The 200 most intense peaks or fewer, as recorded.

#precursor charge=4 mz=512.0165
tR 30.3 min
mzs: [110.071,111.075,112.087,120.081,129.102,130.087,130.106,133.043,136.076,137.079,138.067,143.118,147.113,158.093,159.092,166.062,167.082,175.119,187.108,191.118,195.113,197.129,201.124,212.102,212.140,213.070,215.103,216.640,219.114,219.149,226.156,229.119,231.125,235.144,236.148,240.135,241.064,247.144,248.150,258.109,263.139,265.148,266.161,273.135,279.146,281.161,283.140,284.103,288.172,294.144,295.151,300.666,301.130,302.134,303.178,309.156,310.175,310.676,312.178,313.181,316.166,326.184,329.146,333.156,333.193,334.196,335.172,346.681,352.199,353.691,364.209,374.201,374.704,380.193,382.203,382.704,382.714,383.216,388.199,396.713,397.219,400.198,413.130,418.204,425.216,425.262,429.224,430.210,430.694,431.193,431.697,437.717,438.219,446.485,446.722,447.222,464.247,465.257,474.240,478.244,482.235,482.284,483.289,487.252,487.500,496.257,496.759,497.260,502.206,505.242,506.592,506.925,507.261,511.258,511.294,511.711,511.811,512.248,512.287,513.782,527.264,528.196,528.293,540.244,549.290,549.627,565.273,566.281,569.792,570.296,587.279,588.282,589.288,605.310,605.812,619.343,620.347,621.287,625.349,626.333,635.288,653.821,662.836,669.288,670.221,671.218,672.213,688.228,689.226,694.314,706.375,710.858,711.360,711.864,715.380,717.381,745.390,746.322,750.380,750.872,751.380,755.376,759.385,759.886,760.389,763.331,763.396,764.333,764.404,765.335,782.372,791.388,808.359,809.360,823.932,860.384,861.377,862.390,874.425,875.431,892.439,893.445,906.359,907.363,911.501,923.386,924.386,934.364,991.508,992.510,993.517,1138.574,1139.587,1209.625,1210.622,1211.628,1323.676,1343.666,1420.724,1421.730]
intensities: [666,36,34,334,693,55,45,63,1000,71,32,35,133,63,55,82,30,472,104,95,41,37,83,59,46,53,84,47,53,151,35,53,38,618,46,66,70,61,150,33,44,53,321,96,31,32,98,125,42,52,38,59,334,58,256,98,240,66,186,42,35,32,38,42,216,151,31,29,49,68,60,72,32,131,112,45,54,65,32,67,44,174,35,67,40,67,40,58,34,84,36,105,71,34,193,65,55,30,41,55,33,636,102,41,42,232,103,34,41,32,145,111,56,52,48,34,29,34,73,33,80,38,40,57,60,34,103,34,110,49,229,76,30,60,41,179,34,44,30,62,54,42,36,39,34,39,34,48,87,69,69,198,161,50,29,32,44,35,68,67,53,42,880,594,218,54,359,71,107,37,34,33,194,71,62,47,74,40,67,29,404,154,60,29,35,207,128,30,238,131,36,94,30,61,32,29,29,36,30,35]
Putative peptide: VYHKPPNAFVEGSHGIHR (confidence 0.99)
Modifications: none | Calculated mass: 2044.0391 Da | Error: -1.1 ppm | Explained intensity: 65% | Bonds covered: 15 of 17 | Organism: Homo sapiens | Order not shown by the fragments: V1-Y2, P6-N7
Explained peaks:
136.076 immonium Y
759.385 y14^2
110.071 immonium H
482.284 y4
235.144 a2
759.886 y14^2+i
175.119 y1
892.439 y8
763.396 y7
120.081 immonium F
301.130 int YH
266.161 int HK
310.175 y5^2
991.508 y9
496.257 y9^2
760.389 y14^2+2i
710.858 y13^2
446.722 y8^2
312.178 y2
619.343 y5
400.198 b3
711.360 y13^2+i
893.445 y8+i
219.149 int FV-CO
506.592 y14^3
380.193 y10^3
992.510 y9+i
382.203 y7^2
506.925 y14^3+i
569.792 y10^2
764.404 y7+i
437.717 y8-H2O^2
496.759 y9^2+i
483.289 y4+i
309.156 int PPN
283.140 int PNA
273.135 int YH-CO
191.118 int AF-CO
1138.574 y10
201.124 int VE-CO
527.264 int PPNAF
438.219 y8-H2O^2+i
137.079 immonium Y+i
706.375 y6
353.691 y6^2
750.380 y14-H2O^2
874.425 y8-H2O
750.872 y14-NH3^2
425.262 y3
310.676 y5^2+i
447.222 int AFVE
158.093 y1-NH3
626.333 int PPNAFV
247.144 int FV
605.310 y11^2
549.290 y15^3
212.102 int PN
302.134 int YH+i
430.210 int PNAF
507.261 y14^3+2i
219.114 int AF
751.380 y14-NH3^2+i
229.119 int VE
711.864 y13^2+2i
570.296 y10^2+i
236.148 a2+i
382.704 y7^2+i
263.139 b2
745.390 y7-H2O
333.156 int NAF
653.821 y12-NH3^2
313.181 y2+i
605.812 y11^2+i
195.113 int PP
474.240 y13^3
487.252 y9-H2O^2
429.224 int YHK
528.293 b4
295.151 y2-NH3
993.517 y9+2i
111.075 immonium H+i
226.156 int KP
620.347 y5+i
446.485 y16^4
549.627 y15^3+i
112.087 immonium R-NH3
497.260 y9^2+2i
465.257 y4-NH3
1139.587 y10+i
625.349 b5
875.431 y8-H2O+i

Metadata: The sample originates from Homo sapiens. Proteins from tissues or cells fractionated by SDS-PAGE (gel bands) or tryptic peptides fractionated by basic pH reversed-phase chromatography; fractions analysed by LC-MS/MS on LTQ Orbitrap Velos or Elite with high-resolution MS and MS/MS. The sample: clinical group: histologically normal; time: adult; material: frontal cortex; extract: basic reversed-phase peptide fractionation; method: basic reversed-phase fractionation, LTQ Orbitrap Elite; fraction: 10. The experiment used HCD for fragmentation.